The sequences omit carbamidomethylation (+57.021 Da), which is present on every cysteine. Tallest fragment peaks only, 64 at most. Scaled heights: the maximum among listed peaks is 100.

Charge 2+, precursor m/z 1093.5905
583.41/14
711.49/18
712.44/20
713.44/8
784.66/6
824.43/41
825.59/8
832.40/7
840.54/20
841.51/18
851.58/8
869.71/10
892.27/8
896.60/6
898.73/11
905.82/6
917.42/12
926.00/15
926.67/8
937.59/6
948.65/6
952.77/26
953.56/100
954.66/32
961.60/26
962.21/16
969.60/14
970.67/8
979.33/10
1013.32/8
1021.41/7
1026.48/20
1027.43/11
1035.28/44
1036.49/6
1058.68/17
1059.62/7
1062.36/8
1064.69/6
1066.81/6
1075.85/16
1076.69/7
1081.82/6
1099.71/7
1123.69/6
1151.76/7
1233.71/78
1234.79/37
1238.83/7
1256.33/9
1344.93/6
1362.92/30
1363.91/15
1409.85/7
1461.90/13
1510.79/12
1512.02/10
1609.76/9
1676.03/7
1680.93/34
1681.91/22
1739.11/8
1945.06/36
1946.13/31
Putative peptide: IKPGDTIVEPTSGNTGIGLAFV 99%
PTMs: none; Formula: C98H160N24O32; Calculated mass: 2185.1630 Da; Error: +1.6 ppm; Intensity explained: 60%; Bond coverage: 14 of 21; From protein: Cysteine synthase (cysK, P63870); Taxon: Staphylococcus aureus; Precursor neutral mass: 2185.166 Da; Order not shown by the fragments: I1-K2, P3-D5, T6-I7, P10-T11, G13-N14, G16-I17
Peaks accounted for:
583.41/14 = n/a
711.49/18 = n/a
712.44/20 = n/a
713.44/8 = n/a
784.66/6 = n/a
824.43/41 = b8
825.59/8 = b8+i
832.40/7 = n/a
840.54/20 = n/a
841.51/18 = n/a
851.58/8 = n/a
869.71/10 = b18^2
892.27/8 = n/a
896.60/6 = n/a
898.73/11 = n/a
905.82/6 = n/a
917.42/12 = n/a
926.00/15 = b19^2
926.67/8 = n/a
937.59/6 = n/a
948.65/6 = y10
952.77/26 = n/a
953.56/100 = b9
954.66/32 = b9+i
961.60/26 = b20^2
962.21/16 = n/a
969.60/14 = n/a
970.67/8 = n/a
979.33/10 = n/a
1013.32/8 = n/a
1021.41/7 = n/a
1026.48/20 = n/a
1027.43/11 = n/a
1035.28/44 = b21^2
1036.49/6 = n/a
1058.68/17 = n/a
1059.62/7 = n/a
1062.36/8 = n/a
1064.69/6 = n/a
1066.81/6 = n/a
1075.85/16 = n/a
1076.69/7 = n/a
1081.82/6 = n/a
1099.71/7 = n/a
1123.69/6 = a11
1151.76/7 = b11
1233.71/78 = y13
1234.79/37 = y13+i
1238.83/7 = b12
1256.33/9 = n/a
1344.93/6 = n/a
1362.92/30 = y14
1363.91/15 = y14+i
1409.85/7 = b14
1461.90/13 = y15
1510.79/12 = b15
1512.02/10 = n/a
1609.76/9 = n/a
1676.03/7 = y17
1680.93/34 = b17
1681.91/22 = b17+i
1739.11/8 = n/a
1945.06/36 = y20
1946.13/31 = y20+i

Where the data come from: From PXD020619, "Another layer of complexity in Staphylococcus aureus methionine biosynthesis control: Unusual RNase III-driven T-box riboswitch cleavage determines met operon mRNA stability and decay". Organism: Staphylococcus aureus subsp. aureus str. Newman. Sample conditions: strain: Newman; material: cells; medium: chemically defined medium without methionine; treatment: methionine addition after methionine deprivation; dose: 10 mM methionine; time: 240 min after methionine addition; method: Orbitrap Elite, label-free. Cleaved with trypsin. Spectra were acquired by CID fragmentation. Expect fragment mass errors of up to 0.5 m/z.